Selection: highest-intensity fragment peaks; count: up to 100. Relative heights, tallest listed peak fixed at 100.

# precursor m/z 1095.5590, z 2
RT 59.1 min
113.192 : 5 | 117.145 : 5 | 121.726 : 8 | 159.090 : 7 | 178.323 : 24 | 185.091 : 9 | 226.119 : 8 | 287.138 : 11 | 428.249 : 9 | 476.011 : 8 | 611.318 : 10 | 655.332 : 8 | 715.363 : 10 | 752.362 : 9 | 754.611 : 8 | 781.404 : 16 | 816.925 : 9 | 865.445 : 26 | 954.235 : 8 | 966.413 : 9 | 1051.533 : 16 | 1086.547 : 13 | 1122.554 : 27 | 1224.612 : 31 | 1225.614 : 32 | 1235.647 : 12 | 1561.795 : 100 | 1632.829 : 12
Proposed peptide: SLASQAAPQTIAGEPLHDLDR
How sure: fairly high
Modified residues: none
Elemental formula: C93H152N28O33
Calculated monoisotopic mass: 2189.1077 Da
Error: -1.9 ppm
Share of listed intensity explained: 57%
Bond coverage: 6 of 20
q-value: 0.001
Residues whose order the peaks leave open: S1-A6, P8-T10, G13-E14, P15-R21
Identified fragments: 865.445 y7 | 1051.533 y9 | 1122.554 y10 | 1235.647 y11 | 1561.795 y14 | 781.404 y14(2+) | 1632.829 y15 | 816.925 y15(2+) | 611.318 b7-H2O | 1086.547 p-H2O(2+) | 226.119 int(PQ) | 287.138 int(ASQ)

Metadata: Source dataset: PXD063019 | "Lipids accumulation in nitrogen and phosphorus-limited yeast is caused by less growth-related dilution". The study's record names Yarrowia lipolytica and Rhodotorula toruloides. Sample conditions: strain: IFO0880; material: cells; method: label-free data-dependent acquisition, Orbitrap Fusion Lumos. Enzyme: trypsin. Peptide fragmentation: HCD.